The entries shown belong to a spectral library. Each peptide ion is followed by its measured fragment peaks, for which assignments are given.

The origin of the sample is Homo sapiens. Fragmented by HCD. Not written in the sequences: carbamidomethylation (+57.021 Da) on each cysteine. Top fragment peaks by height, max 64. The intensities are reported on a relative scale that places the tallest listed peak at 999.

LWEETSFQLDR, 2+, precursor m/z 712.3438
101.0713, 80 immonium Q
102.0553, 79 immonium E
120.0809, 404 immonium F
129.1024, 92
130.0651, 89
132.0809, 92
133.0432, 95
136.0757, 70
141.1021, 639
147.1129, 101
159.0916, 196 immonium W
167.0922, 76
173.1284, 550
175.1188, 254 y1
183.1489, 54
187.0865, 208
187.1071, 72
201.1235, 193
204.1340, 90
219.1490, 243
223.0819, 107
230.0775, 120
242.1484, 91 internal-QL
243.1338, 97
247.1439, 105
267.1072, 76
272.1757, 476 a2
290.1458, 66 y2
299.1711, 59
300.1707, 449 b2
316.1284, 60 internal-WE
390.1981, 143
391.1589, 105
403.2311, 73 y3
429.2123, 56 b3
436.1946, 77
483.2917, 148
491.2463, 186
531.2910, 75 y4
532.2415, 57
562.2817, 187
576.3138, 104
589.7505, 89
650.3261, 72
675.3640, 136
678.3569, 136 y5
689.3957, 134
746.4029, 303
765.3839, 296 y6
766.3979, 108
836.4581, 59
845.4730, 151
866.4366, 392 y7
925.3896, 75
995.4784, 389 y8
1012.4142, 105
1077.4476, 68
1087.5931, 55
1106.5122, 145 y9-H2O
1124.5210, 999 y9
1178.4929, 115
1221.6066, 80
1222.6191, 87
1310.5908, 72 y10
How sure: 99%

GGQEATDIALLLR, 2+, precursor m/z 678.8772
101.0714, 616 immonium Q
115.0505, 285 b2
120.0810, 191
129.0659, 61
129.1025, 53
132.0766, 178
136.0758, 99
156.0770, 82
158.0925, 130 y1-NH3
175.1190, 587 y1
186.0872, 122 internal-GQ
187.1440, 254
201.1231, 85
215.1140, 95 a3
227.1135, 65
228.1342, 98
231.0973, 63
240.0979, 51 internal-QE-H2O
241.0814, 194
243.1090, 428 b3
244.0920, 60
258.1084, 162 internal-QE
259.0916, 142
269.1254, 50
274.1182, 109
288.2027, 232 y2
302.1128, 131
305.1607, 142
309.1197, 59
312.1188, 73
322.1869, 688
327.1296, 63
329.1443, 58 internal-QEA
337.1146, 59
355.1258, 74 b4-NH3
357.1769, 181
372.1484, 170 b4
387.2017, 59
398.1646, 107
401.2863, 244 y3
408.1505, 55
416.1913, 89
423.1878, 63
434.2040, 51
443.1892, 98 b5
514.3712, 204 y4
542.2720, 183
548.2451, 91
565.2711, 70
585.4078, 498 y5
612.8527, 107 y11-H2O²⁺
613.3158, 94
644.3032, 56
660.3421, 62
661.3312, 180
698.4915, 414 y6
712.3767, 55
777.4227, 170
813.5177, 445 y7
914.5663, 999 y8
967.5942, 131 y9-H2O
985.6031, 872 y9
1096.6342, 111 y10-H2O
1114.6464, 523 y10
How sure: 99%

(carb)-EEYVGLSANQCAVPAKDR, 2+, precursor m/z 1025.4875
129.1021, 128
136.0756, 199 immonium Y
173.0556, 286 b1
175.1186, 168 y1
183.1488, 50
201.0864, 43
211.1440, 63
240.1337, 43
242.1855, 47
259.0919, 56
265.1180, 48
290.1458, 60 y2
298.1389, 50
302.0980, 645 b2
320.1600, 56 internal-YVG
365.2173, 55
418.2408, 58 y3
437.1647, 97 a3
447.1490, 46 b3-H2O
465.1608, 547 b3
546.2180, 51 b4-H2O
564.2288, 196 b4
569.3036, 56 y5-NH3
586.3297, 836 y5
621.2511, 192 b5
658.8216, 63 y12²⁺
685.3980, 129 y6
743.8713, 110 y14²⁺
756.4321, 100 y7
793.4078, 70 y15²⁺
892.9644, 45
916.4668, 174 y8
918.4199, 69
924.9620, 80
960.4801, 46
960.5478, 46
961.4950, 130
963.4695, 119
981.4812, 395
983.9985, 45
993.0045, 82
1003.9824, 43
1007.4766, 43
1015.9998, 57
1044.5219, 114 y9
1141.5345, 47 y10-NH3
1158.5664, 321 y10
1204.5577, 40
1212.5721, 43 y11-NH3
1229.6066, 297 y11
1268.5635, 56
1299.6050, 74 y12-NH3
1316.6360, 782 y12
1332.5991, 53
1333.6134, 76
1396.5956, 45
1397.6060, 51
1429.7161, 168 y13
1461.7024, 77
1469.7181, 85 y14-NH3
1486.7412, 999 y14
1524.6951, 43
1585.8052, 212 y15
1748.8701, 65 y16
How sure: 99%